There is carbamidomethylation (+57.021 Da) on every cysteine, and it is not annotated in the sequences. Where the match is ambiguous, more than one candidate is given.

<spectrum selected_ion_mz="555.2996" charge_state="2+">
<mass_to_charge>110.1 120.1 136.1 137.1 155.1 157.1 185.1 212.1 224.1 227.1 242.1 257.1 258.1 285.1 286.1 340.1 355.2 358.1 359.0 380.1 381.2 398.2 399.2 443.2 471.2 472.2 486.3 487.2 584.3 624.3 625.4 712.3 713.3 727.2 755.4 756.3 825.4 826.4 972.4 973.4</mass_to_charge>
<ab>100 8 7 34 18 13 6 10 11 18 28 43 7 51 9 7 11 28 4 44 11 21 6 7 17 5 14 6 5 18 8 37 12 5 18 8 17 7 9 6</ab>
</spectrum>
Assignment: HFLPEMLSK[+8.0142], probability 99%
Modified residues: a heavy SILAC label on K9 | Molecular formula: C45[13C]6H80N10[15N]2O13S | Theoretical neutral mass: 1108.5831 Da | Precursor mass error: +1.4 ppm | From protein: Eukaryotic translation initiation factor 4 gamma 2 (EIF4G2, P78344) | Protein positions: 576-584 | Neutral mass: 1108.585 Da
Explained peaks: 155.1: y1 +K[+8.0142], 242.1: y2 +S, 355.2: y3 +L, 486.3: y4 +M, 712.3: y6 +PE, 825.4: y7 +L, 972.4: y8 +F, 285.1: b2 +HF, 398.2: b3 +L, 624.3: b5 +PE, 755.4: b6 +M, 137.1: y1-H2O, 224.1: y2-H2O, 380.1: b3-H2O, 257.1: a2, 120.1: imm(F), 381.2: b3-H2O M+1, 399.2: b3 M+1, 487.2: y4 M+1, 625.4: b5 M+1, 713.3: y6 M+1, 756.3: b6 M+1, 826.4: y7 M+1, 973.4: y8 M+1

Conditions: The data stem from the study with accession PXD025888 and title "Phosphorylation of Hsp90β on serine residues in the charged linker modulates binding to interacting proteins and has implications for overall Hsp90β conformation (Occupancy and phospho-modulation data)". The biological source of the sample is Homo sapiens. Instrument used: Orbitrap Fusion. Fragments were measured at unit resolution, so match them within 0.5 m/z.